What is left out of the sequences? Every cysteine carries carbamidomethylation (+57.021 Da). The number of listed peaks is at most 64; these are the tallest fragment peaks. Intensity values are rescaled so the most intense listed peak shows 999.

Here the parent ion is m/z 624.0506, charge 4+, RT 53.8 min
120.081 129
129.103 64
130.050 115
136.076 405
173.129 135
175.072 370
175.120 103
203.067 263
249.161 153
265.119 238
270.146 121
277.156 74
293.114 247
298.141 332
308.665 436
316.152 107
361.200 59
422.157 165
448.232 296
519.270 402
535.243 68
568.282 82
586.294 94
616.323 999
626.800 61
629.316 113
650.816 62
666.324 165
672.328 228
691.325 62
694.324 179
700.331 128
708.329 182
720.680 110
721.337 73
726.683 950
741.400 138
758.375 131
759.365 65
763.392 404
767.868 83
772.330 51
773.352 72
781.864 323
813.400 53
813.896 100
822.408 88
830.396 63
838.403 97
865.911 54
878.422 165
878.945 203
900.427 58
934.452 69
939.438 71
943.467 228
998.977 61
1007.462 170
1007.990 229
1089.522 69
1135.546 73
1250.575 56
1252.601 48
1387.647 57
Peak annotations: y1 at 175.120, y2 at 361.200, y3 at 448.232, y4 at 519.270, y5 at 616.323, y5++ at 308.665, y6 at 763.392, y7 at 878.422, y8 at 1007.462, y9++ at 568.282, y10 at 1250.575, y11 at 1387.647, y11++ at 694.324, y12++ at 758.375, y13++ at 822.408, y14++ at 878.945, y14+++ at 586.294, y15++ at 943.467, y15+++ at 629.316, y16++ at 1007.990, y16+++ at 672.328, y17++ at 1089.522, y17+++ at 726.683, b2 at 203.067, b3 at 316.152, b15++ at 939.438, y13-H2O++ at 813.400, y13-NH3++ at 813.896, y16-H2O++ at 998.977, b3-H2O at 298.141, a2 at 175.072, internal-IY-CO at 249.161, internal-YE-CO at 265.119, internal-IY at 277.156, internal-YE at 293.114, internal-YEE at 422.157, internal-IYEE at 535.243, imm. F at 120.081, imm. Y at 136.076
Best match: DSIYEELQKHDKEDFPASWR
Conf.: firm, 99%
Modified residues: none
Explained intensity: 78%
Cleavages seen: 18 of 19
Source protein: Bis(5'-adenosyl)-triphosphatase (FHIT, P49789)
Species: Homo sapiens

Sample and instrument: Sample source (organism): Homo sapiens. The fragmentation method was HCD.